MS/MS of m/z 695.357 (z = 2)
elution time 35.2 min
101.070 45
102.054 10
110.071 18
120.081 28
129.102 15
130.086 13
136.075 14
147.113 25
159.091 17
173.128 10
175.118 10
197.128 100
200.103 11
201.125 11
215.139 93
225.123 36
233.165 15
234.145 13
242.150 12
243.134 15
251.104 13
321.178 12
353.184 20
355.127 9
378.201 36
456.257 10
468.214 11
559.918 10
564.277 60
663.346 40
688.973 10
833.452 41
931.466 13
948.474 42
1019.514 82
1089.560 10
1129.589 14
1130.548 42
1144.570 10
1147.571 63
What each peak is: 101.07 -> imm. Q | 102.05 -> a1+ | 129.10 -> y1-H2O+ | 130.09 -> y1-NH3+ | 147.11 -> y1+ | 159.09 -> imm. W | 200.10 -> internal-QA | 215.14 -> a2+ | 225.12 -> b2-H2O+ | 234.15 -> y2+ | 242.15 -> internal-IQ | 243.13 -> b2+ | 321.18 -> y3+ | 353.18 -> b3-H2O+ | 378.20 -> y4+ | 564.28 -> y5+ | 663.35 -> y6+ | 833.45 -> y8+ | 948.47 -> y9+ | 1019.51 -> y10+ | 1130.55 -> y11-NH3+ | 1147.57 -> y11+
Likeliest peptide: [Acetyl]-SIQADGLVWGSSK - very strong, 99%
PTMs: acetylation on the N-terminus
Chemical formula: C61H96N16O21
Matched intensity: 70%

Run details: Origin (species): Homo sapiens. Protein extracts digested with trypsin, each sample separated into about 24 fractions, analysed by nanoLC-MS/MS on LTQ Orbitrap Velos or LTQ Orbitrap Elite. The protease here was trypsin. The fragments were produced by HCD.